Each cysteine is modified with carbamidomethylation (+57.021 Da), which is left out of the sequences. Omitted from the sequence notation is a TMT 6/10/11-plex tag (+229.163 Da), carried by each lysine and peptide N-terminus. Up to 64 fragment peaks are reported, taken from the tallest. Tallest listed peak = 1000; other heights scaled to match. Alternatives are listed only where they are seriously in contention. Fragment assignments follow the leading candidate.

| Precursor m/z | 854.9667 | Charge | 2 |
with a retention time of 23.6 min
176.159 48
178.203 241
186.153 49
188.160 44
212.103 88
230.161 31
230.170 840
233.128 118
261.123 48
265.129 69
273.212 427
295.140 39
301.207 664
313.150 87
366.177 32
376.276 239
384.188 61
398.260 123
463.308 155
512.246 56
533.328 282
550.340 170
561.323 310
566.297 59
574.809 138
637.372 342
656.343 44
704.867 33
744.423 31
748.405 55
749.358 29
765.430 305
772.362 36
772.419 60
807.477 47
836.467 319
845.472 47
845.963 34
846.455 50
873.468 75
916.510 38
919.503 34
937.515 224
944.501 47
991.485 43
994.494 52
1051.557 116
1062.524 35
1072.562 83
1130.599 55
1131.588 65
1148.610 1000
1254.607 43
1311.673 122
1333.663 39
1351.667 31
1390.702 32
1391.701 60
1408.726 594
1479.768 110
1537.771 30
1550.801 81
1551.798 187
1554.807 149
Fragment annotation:
212.103: internal-PN
230.170: tag ion
233.128: internal-PY-CO
261.123: internal-PY
273.212: a1+
295.140: internal-PNT-H2O
301.207: b1+
313.150: internal-PNT
376.276: y1+
384.188: internal-PNTA
398.260: b2+
463.308: y2+
512.246: internal-PNTAQ
533.328: a3+
550.340: y3+
561.323: b3+
566.297: y9-NH3++
574.809: y9++
637.372: y4+
656.343: y10++
704.867: y11++
744.423: a5+
748.405: y5-NH3+
765.430: y5+
772.419: b5+
836.467: y6+
845.472: a6+
845.963: precursor-H2O++
846.455: precursor-NH3++
873.468: b6+
916.510: a7+
919.503: y7-H2O+
937.515: y7+
944.501: b7+
1051.557: y8+
1072.562: b8+
1130.599: y9-H2O+
1131.588: y9-NH3+
1148.610: y9+
1311.673: y10+
1333.663: b11+
1391.701: y11-NH3+
1408.726: y11+
Candidate sequences:
1) APYPNTAQSSSK: 99%
Mods: only the fixed ones; Formula: C69[13C]8H123N17[15N]2O24; Calculated mass: 1707.9197 Da; Error: -0.5 ppm; Matched intensity: 85%; Bond coverage: 11 of 11; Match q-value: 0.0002; Neutral mass: 1707.919 Da; Residues whose order the peaks leave open: none

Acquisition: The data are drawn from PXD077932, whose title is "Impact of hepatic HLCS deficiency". Sampled organism(s): Mus musculus. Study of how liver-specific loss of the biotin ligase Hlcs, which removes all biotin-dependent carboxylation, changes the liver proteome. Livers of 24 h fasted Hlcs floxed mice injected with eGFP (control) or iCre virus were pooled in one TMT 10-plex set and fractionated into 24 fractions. Sample details: run type: fraction series; material: liver; genotype: Hlcs floxed; time: 24 h fasted; tmt mix: eGFP-injected control and iCre-injected Hlcs liver knockout; fraction: 2. Protein digestion was performed with trypsin. MS2 spectra: HCD, acquired on Orbitrap Fusion Lumos.